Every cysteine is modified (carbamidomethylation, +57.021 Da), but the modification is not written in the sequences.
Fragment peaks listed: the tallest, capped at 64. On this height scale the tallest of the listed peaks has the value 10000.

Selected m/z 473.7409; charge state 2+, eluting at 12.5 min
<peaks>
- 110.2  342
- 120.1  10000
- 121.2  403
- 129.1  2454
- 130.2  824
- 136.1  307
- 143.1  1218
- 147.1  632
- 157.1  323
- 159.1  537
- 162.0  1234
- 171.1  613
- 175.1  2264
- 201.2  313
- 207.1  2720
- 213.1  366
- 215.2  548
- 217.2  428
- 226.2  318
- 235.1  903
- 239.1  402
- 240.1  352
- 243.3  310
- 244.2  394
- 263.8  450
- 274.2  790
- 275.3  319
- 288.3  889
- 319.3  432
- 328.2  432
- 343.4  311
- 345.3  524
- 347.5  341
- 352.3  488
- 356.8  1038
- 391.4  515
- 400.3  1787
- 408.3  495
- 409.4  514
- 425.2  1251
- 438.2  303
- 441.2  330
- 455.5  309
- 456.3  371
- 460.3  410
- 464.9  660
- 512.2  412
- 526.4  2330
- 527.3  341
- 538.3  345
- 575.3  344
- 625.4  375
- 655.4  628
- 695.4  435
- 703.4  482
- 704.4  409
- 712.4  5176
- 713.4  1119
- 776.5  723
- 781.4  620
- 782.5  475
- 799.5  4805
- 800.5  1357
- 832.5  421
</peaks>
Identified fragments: 110.2 H immonium, 175.1 y1+, 207.1 a2+, 217.2 b2-H2O+, 235.1 b2+, 274.2 b3-H2O+, 288.3 y2+, 356.8 y6++, 400.3 y7++, 408.3 y3-NH3+, 425.2 y3+, 526.4 y4+, 527.3 y4+ iso1, 655.4 y5+, 695.4 y6-NH3+, 712.4 y6+, 713.4 y6+ iso1, 781.4 y7-H2O+, 799.5 y7+, 800.5 y7+ iso1
First choice: FSGETHIR (prob. 0.99)
Molecular formula: C41H63N13O13
Theoretical neutral mass: 945.4668 Da
Precursor mass error: +0.4 ppm
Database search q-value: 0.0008
Protein: Large ribosomal subunit protein bL32 (rpmF, P57431)
Residues the ladder does not order: none

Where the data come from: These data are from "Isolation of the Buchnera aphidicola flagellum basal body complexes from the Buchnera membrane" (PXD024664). Organism: Buchnera aphidicola str. APS (Acyrthosiphon pisum). Sample details: strain: APS (symbiont of Acyrthosiphon pisum); material: Buchnera cells isolated from pea aphids; host: Acyrthosiphon pisum line LSR1, 4th instar. Proteolytic enzyme: trypsin. Instrument for these spectra: Orbitrap Fusion. Low-resolution MS/MS; allow 0.5 m/z on fragment masses.